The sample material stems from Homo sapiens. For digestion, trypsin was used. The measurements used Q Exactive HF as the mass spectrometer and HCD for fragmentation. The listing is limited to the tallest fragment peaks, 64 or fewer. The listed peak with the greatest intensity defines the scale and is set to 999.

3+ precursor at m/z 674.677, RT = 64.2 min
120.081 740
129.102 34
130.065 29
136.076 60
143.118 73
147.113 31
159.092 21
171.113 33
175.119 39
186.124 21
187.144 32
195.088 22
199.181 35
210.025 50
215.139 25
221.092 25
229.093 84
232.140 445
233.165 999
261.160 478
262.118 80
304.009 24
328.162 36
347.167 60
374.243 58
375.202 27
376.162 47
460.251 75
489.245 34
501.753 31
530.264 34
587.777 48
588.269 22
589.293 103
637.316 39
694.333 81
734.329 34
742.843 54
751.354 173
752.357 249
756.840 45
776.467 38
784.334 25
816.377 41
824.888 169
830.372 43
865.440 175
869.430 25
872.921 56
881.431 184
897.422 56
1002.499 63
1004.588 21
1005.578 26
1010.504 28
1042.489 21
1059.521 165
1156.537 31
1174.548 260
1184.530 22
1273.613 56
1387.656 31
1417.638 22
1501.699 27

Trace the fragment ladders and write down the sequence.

Precursor m/z 674.677, charge 3+, neutral mass 2021.009 Da.

The y ladder begins at 19.018 (water plus a proton) and is read from the C-terminus:
y1 175.119: +156.101 = R
y2 232.140: +57.021 = G
y3 347.167: +115.027 = D
y4 460.251: +113.084 = L/I
y5 589.293: +129.042 = E
y6 752.357: +163.064 = Y
y7 865.440: +113.083 = L/I
y8 1002.499: +137.059 = H
y9 1059.521: +57.022 = G
y10 1174.548: +115.027 = D
y11 1273.613: +99.065 = V
y12 1387.656: +114.043 = N
y13 1501.699: +114.043 = N
Taking the last y ion from MH+ leaves 520.32 = residues not identified by this step

b series from the N-terminal end, starting value H+ (1.007):
b2 261.160: +260.153 = possibly F + L/I
b3 374.243: +113.083 = L/I

Between the cleavages of b 374.243 and y 1501.699, by the precursor mass: 147.08 = F

What the steps support is (260.153 Da)LFNNVDGHLYELDGR; they leave the rest open. Any L could be I.

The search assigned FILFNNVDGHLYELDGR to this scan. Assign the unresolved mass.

260.153 = FI (calculated 260.152)
The whole peptide comes to 2021.001 Da, against 2021.009 measured.

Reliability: very high
What each peak is: 120.08 [imm. F], 136.08 [imm. Y], 175.12 [y1], 195.09 [internal GH], 229.09 [internal NN], 232.14 [y2], 233.17 [a2], 261.16 [b2], 262.12 [internal FN], 328.16 [internal NNV], 347.17 [y3], 374.24 [b3], 375.20 [internal LFN], 376.16 [internal FNN], 460.25 [y4], 489.25 [internal LFNN], 501.75 [y8(2+)], 530.26 [y9(2+)], 587.78 [y10(2+)], 589.29 [y5], 637.32 [y11(2+)], 694.33 [y12(2+)], 742.84 [y13-17(2+)], 751.35 [y13(2+)], 752.36 [y6], 816.38 [y14-17(2+)], 824.89 [y14(2+)], 865.44 [y7], 872.92 [y15-17(2+)], 881.43 [y15(2+)], 1002.50 [y8], 1042.49 [y9-17], 1059.52 [y9], 1156.54 [y10-18], 1174.55 [y10], 1273.61 [y11], 1387.66 [y12], 1501.70 [y13]